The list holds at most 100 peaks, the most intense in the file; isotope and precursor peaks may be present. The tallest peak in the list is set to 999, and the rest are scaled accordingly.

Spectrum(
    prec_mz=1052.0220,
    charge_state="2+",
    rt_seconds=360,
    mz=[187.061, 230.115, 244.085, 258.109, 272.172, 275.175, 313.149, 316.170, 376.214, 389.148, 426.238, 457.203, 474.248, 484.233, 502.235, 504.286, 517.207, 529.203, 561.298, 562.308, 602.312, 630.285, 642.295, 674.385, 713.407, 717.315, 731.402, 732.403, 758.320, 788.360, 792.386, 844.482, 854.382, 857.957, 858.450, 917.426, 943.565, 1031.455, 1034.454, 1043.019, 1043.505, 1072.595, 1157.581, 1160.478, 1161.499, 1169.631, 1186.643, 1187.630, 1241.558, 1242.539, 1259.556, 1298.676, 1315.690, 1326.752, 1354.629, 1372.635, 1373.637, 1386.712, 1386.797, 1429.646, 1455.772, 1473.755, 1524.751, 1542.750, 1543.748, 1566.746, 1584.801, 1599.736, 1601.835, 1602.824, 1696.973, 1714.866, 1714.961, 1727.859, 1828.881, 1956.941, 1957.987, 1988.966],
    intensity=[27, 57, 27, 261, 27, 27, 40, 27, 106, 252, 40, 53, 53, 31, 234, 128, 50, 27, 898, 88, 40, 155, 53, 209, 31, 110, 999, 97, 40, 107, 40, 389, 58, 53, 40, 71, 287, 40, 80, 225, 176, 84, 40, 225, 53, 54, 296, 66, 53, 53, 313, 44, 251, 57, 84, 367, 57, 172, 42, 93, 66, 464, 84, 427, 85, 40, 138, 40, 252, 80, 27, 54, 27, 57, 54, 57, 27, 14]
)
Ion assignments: 230.115 (a3) | 258.109 (b3) | 275.175 (y2) | 316.170 (int AML) | 376.214 (y3) | 389.148 (b4) | 502.235 (b5) | 504.286 (y4) | 561.298 (y5) | 630.285 (b6) | 674.385 (y6) | 713.407 (y7-H2O) | 717.315 (b7) | 731.402 (y7) | 732.403 (y7 13C) | 788.360 (b8) | 844.482 (y8) | 857.957 (y16^2+) | 943.565 (y9) | 1031.455 (b10) | 1043.019 (precursor-H2O^2+) | 1043.505 (precursor-NH3^2+) | 1072.595 (y10) | 1160.478 (b11) | 1169.631 (y11-NH3) | 1186.643 (y11) | 1241.558 (b12-H2O) | 1242.539 (b12-NH3) | 1259.556 (b12) | 1298.676 (y12-NH3) | 1315.690 (y12) | 1354.629 (b13-H2O) | 1372.635 (b13) | 1373.637 (b13 13C) | 1386.712 (y13) | 1429.646 (b14) | 1455.772 (y14-H2O) | 1473.755 (y14) | 1524.751 (b15-H2O) | 1542.750 (b15) | 1543.748 (b15 13C) | 1584.801 (y15-NH3) | 1601.835 (y15) | 1714.866 (y16) | 1727.859 (b17) | 1828.881 (b18) | 1956.941 (b19)
Top hit: DAAMLQSAENEVLGLGQTQK, 0.99
Mods: none; Precursor error: -0.9 ppm; Cleavages seen: 17 of 19; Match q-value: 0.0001; Observed mass: 2102.029 Da; Order not fixed by the main ion series: D1-A3

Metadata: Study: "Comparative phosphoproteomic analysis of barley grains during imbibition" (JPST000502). Protease used: trypsin. The instrument used was TripleTOF 5600.